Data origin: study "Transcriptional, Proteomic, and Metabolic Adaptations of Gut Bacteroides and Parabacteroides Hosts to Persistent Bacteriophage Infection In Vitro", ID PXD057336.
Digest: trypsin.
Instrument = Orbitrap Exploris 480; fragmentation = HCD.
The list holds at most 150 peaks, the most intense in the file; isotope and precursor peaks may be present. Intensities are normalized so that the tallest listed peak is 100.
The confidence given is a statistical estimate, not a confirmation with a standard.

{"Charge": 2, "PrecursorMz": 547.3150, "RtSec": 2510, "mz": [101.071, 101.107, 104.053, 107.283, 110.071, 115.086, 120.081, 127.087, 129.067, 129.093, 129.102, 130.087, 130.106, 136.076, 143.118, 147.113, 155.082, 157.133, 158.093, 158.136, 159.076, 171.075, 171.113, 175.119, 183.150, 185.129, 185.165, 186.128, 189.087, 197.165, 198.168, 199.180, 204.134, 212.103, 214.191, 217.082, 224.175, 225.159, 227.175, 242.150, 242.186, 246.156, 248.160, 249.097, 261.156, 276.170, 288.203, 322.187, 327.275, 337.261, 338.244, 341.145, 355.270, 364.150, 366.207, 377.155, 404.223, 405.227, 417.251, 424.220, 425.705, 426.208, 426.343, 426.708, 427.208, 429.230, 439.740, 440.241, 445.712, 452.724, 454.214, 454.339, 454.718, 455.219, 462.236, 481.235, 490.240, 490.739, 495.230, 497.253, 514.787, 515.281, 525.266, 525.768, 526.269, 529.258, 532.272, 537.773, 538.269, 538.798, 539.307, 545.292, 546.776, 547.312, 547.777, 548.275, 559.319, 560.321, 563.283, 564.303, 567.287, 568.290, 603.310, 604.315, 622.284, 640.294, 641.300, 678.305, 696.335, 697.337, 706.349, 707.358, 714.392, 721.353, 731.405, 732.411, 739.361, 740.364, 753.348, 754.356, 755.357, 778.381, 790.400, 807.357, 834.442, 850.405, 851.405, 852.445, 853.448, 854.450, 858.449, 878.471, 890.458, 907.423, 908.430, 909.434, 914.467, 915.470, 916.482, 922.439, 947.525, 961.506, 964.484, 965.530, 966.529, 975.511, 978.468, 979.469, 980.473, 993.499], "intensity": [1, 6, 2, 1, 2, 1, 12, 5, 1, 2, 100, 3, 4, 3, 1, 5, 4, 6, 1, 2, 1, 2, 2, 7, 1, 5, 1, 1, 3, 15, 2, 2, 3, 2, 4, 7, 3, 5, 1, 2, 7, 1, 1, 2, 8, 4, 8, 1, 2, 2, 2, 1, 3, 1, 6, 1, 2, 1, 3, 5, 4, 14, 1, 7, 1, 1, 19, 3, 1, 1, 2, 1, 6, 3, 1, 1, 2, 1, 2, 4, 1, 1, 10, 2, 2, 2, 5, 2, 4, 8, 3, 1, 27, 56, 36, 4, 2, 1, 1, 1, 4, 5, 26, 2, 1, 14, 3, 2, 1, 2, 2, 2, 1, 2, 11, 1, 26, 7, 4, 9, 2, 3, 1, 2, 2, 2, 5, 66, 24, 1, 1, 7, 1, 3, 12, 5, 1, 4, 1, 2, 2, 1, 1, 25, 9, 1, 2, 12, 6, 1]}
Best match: KIIVDTYGGK
Confidence: 99%
Modifications: none; Elemental formula: C50H84N12O15; Error: -2.3 ppm; Bond coverage: 9 of 9; Order not shown by the fragments: none
Fragment assignments: y1-H2O+ 129.102, y8+ 852.445, precursor++ 547.312, y7+ 739.361, y9+ 965.530, y8+ M+1 853.448, y6+ 640.294, y5+ 525.266, y9+ M+1 966.529, precursor-NH3++ 538.798, y3+ 261.156, y7+ M+1 740.364, b2+ 242.186, a1+ 101.107, y1+ 147.113, y4+ 424.220, b2-NH3+ 225.159, a2+ 214.191, y1-H2O+ M+1 130.106, b3+ 355.270, b2-H2O+ 224.175, y6+ M+1 641.300, imm Y 136.076, y2+ 204.134, y1-NH3+ 130.087, y5+ M+1 526.269, a3+ 327.275, y8-H2O+ 834.442, b3-H2O+ 337.261, b9+ 947.525, b3-NH3+ 338.244, y7-H2O+ 721.353, a4+ 426.343, y6-H2O+ 622.284, y8+ M+2 854.450, b4+ 454.339
Probable co-eluting peptide: TDFKADEIR (2+), giving y1+ 175.119, b2+ 217.082, y2+ 288.203, b3+ 364.150, y4+ 532.272, b5+ 563.283, y5+ 603.310, b6+ 678.305, y6+ 731.405, b7+ 807.357, y7+ 878.471, y8+ 993.499